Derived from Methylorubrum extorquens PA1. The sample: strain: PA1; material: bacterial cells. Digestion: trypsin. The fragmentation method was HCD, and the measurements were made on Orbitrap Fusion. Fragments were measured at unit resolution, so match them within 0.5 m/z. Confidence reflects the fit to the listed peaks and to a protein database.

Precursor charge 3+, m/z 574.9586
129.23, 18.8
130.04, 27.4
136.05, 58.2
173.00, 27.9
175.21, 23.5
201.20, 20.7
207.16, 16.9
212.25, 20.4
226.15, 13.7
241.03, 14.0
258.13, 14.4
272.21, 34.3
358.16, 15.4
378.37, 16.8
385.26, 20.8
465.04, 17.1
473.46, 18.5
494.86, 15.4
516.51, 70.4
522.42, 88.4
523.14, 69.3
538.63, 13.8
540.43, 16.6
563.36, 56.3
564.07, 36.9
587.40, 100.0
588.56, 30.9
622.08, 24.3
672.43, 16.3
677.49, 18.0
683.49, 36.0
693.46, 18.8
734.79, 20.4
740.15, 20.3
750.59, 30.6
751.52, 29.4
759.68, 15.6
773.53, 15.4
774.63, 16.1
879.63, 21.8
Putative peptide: GSGKGWVTAEYAMLPR
Estimated confidence: confident, 99%
PTMs: none | Calculated mass: 1721.8559 Da | Mass error: -1.1 ppm | Bond coverage: 9 of 15 | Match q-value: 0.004 | Protein: Ribonuclease PH (rph, A9VZR7) | Protein positions: 53-68 | Measured neutral mass: 1721.854 Da | Residues the ladder does not order: G1-V7
Marked peaks: 136.05 (imm(Y)) | 175.21 (y1) | 272.21 (y2) | 378.37 (b8-H2O²⁺) | 385.26 (y3) | 516.51 (y4) | 587.40 (y5) | 588.56 (y5+i) | 672.43 (b7) | 750.59 (y6) | 773.53 (b8) | 879.63 (y7)